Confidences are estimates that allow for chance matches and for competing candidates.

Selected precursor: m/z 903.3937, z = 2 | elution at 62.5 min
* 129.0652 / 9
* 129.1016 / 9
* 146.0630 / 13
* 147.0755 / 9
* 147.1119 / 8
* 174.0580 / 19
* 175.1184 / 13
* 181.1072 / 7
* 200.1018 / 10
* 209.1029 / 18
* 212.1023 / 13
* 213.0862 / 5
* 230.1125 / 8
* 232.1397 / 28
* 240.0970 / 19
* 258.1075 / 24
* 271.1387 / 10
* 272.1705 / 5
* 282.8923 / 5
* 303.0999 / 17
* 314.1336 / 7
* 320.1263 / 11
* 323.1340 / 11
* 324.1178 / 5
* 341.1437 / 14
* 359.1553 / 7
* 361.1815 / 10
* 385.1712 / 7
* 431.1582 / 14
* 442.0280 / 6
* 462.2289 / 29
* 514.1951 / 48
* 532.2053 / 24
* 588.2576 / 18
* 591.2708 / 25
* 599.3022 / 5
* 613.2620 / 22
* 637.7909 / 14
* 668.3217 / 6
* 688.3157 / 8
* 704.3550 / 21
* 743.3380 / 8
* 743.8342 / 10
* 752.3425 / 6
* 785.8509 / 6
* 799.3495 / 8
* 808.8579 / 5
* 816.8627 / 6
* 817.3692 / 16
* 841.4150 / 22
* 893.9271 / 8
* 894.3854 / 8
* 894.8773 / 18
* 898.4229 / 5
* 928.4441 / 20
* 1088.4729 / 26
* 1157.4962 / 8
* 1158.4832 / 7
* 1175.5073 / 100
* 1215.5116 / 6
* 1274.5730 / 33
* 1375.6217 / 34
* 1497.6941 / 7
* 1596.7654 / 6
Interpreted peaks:
- 146.06: a1
- 174.06: b1
- 175.12: y1
- 212.10: internal QT-H2O
- 230.11: internal QT
- 232.14: y2
- 240.10: internal EQ-H2O
- 258.11: internal EQ
- 303.10: b2
- 341.14: internal EQT-H2O
- 359.16: internal EQT
- 361.18: y3
- 431.16: b3
- 462.23: y4
- 514.20: b4-H2O
- 532.21: b4
- 588.26: y10++
- 591.27: y5
- 613.26: b5-H2O
- 637.79: y11++
- 688.32: y12++
- 704.36: y6
- 743.34: y13-H2O++
- 743.83: y13-NH3++
- 752.34: y13++
- 816.86: y14++
- 841.42: y7
- 894.39: parent-H2O++
- 894.88: parent-NH3++
- 928.44: y8
- 1088.47: y9
- 1157.50: y10-H2O
- 1158.48: y10-NH3
- 1175.51: y10
- 1215.51: b10
- 1274.57: y11
- 1375.62: y12
Putative peptide: [Acetyl]-MEQTVSC[Carbamidomethyl]SHLETEGR (secure, 99%)
Mods: acetylation on the N-terminus and carbamidomethylation on C7
Calculated monoisotopic mass: 1804.7720 Da
Precursor error: +0.5 ppm
Share of listed intensity explained: 77%
Cleavages seen: 14 of 14
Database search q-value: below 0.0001
Observed mass: 1804.773 Da
Order not fixed by the main ion series: none

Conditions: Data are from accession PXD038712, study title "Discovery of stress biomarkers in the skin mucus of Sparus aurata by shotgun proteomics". Origin (species): Sparus aurata. Sample details: material: skin mucus; treatment: hypoxia. Protein digestion was performed with trypsin. Spectrometer: Q Exactive.